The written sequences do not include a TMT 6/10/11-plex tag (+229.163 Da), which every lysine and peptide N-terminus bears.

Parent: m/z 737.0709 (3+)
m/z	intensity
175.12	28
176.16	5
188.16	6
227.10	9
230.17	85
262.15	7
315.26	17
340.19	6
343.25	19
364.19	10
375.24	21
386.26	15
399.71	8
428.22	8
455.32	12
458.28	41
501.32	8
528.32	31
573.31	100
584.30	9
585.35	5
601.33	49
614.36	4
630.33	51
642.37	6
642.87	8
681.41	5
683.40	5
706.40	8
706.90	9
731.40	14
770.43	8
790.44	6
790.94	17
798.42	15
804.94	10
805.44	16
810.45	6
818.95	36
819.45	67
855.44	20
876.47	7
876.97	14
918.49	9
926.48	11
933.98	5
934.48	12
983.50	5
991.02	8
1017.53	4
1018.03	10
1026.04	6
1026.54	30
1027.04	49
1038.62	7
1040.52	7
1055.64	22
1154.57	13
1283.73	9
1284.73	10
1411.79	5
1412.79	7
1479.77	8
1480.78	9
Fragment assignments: 175.12 y1, 227.10 int(PE), 230.17 whole tag, 262.15 y2, 315.26 a1, 340.19 int(PEL), 343.25 b1, 375.24 y3, 455.32 int(PK), 458.28 b2, 528.32 y7^2, 573.31 b3, 584.30 y5-NH3, 585.35 y8^2, 601.33 y5, 630.33 b4, 642.37 y10^2, 642.87 y10^2+i, 681.41 int(PKPE), 706.40 y12^2, 706.90 y12^2+i, 731.40 precursor-NH3^3, 770.43 a6, 790.44 y14^2, 798.42 b6, 804.94 b13^2, 805.44 b13^2+i, 810.45 y15-NH3^2, 818.95 y15^2, 819.45 y15^2+i, 855.44 b7, 876.47 y16^2, 926.48 b8, 933.98 y17^2, 983.50 b9, 1038.62 y7-NH3, 1040.52 b10, 1055.64 y7, 1154.57 b11, 1283.73 y10, 1284.73 y10+i, 1411.79 y12, 1412.79 y12+i
Best hit: LDDGPAGAGGNPKPELSR
Conf.: 0.99
PTMs: only the fixed ones | Precursor error: +0.2 ppm | Explained intensity: 77% | Protein match: GM14292p (Dmel\CG11444, Q9W4J4) | Protein positions: 133-150 | Protein's organism: Drosophila melanogaster | Precursor neutral mass: 2208.191 Da | Order taken from the database: P5-A6, P12-K13, P14-E15

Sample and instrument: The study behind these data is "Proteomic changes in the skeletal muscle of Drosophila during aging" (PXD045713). The sample comes from Drosophila melanogaster. Conditions of this sample: run type: fraction series; strain: w1118; material: thorax (skeletal muscle), male; mixed conditions: age 1 week and 8 weeks; fraction: 11. Enzymatic digestion was performed using trypsin. Data were collected with HCD fragmentation on Orbitrap Fusion.